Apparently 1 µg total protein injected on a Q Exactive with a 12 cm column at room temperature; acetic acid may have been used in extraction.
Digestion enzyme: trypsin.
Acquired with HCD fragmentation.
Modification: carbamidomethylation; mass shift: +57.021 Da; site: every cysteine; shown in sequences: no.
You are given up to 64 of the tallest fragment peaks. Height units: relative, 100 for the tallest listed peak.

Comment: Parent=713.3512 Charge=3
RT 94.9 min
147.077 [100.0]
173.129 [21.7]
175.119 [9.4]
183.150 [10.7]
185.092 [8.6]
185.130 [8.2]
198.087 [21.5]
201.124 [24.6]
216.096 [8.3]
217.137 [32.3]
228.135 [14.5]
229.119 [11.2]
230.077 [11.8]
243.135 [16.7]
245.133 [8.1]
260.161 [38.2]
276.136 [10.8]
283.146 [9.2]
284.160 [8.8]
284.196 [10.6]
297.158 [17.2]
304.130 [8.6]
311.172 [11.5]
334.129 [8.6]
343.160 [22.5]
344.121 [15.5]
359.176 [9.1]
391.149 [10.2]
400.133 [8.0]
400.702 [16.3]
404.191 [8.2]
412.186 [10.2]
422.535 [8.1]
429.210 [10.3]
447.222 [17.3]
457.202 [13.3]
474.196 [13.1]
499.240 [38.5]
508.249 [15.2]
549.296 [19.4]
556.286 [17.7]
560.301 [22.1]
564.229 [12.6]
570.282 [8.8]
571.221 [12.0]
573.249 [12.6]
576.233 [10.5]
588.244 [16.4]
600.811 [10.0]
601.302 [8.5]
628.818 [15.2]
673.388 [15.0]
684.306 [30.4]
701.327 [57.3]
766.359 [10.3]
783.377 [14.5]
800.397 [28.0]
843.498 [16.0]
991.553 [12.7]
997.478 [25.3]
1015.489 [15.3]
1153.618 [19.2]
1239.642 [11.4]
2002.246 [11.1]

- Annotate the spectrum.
  147.08: y1
173.13: int SL-CO
185.13: int LA
198.09: int QS-H2O
201.12: int SL
216.10: int QS
217.14: a2
228.14: int LN
230.08: int ND
243.14: y2-NH3
245.13: b2
260.16: y2
304.13: int MAT
343.16: int LND
344.12: int NDN
359.18: b3
391.15: int AGMM
457.20: int LNDN
474.20: b4
549.30: y5
571.22: b5-NH3
588.24: b5
684.31: b6-NH3
701.33: b6
783.38: b7-NH3
800.40: b7
997.48: b9-H2O
1015.49: b9

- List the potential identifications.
  - MLNDNIVQSLAGMMATTSLQ - very high

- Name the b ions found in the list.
  b2, b3, b4, b5, b6, b7 and b9.